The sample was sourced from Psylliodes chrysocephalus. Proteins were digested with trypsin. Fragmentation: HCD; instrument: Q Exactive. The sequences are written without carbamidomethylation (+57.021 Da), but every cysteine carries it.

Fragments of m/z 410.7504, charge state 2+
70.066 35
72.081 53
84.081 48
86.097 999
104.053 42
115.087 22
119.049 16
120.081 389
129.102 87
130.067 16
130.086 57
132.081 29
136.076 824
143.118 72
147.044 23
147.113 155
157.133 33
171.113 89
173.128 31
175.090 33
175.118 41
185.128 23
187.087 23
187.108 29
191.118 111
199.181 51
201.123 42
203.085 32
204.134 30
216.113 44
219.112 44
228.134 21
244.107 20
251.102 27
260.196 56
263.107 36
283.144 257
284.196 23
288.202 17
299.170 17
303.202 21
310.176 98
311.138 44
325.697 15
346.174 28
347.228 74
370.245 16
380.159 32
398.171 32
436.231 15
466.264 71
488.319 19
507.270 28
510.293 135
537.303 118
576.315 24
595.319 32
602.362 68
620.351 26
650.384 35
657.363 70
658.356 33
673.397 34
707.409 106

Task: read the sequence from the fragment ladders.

The precursor's neutral mass is 819.486 Da, given m/z 410.7504 and charge 2+.

In the y series, reading runs from the C-terminus and begins at water plus a proton (19.018):
y1 147.113: +128.095 = K
y2 310.176: +163.063 = Y
y ion 466.264: +156.088 = a gap (could be R, or G + V, in either order)
y ion 537.303: +71.039 = A
y ion 650.384: +113.081 = L/I
y ion 707.409: +57.025 = G
MH+ exceeds the last y ion by 113.08, corresponding to L/I

b series (read from the N-terminus; start 1.007, a proton):
b2 171.113: +170.106 = a gap (could be A + V, or G + L/I, in either order)
b3 284.196: +113.083 = L/I

Partial sequence: LGLA<gap 156.088>YK. L is written for L/I.

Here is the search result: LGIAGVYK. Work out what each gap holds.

- GV: calculated 156.090, observed 156.088
Peptide mass: 819.485 Da (calculated).

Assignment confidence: 99%
Fragment matches: 147.113: y1+; 310.176: y2+; 466.264: y4+; 537.303: y5+; 650.384: y6+; 325.697: y6++; 707.409: y7+; 171.113: b2+; 284.196: b3+; 129.102: y1-H2O+; 130.086: y1-NH3+; 143.118: a2+; 157.133: internal IA-CO; 185.128: internal IA; 228.134: internal AGV; 299.170: internal GIAG; 72.081: imm(V); 84.081: imm(K-NH3); 86.097: imm(L/I); 136.076: imm(Y)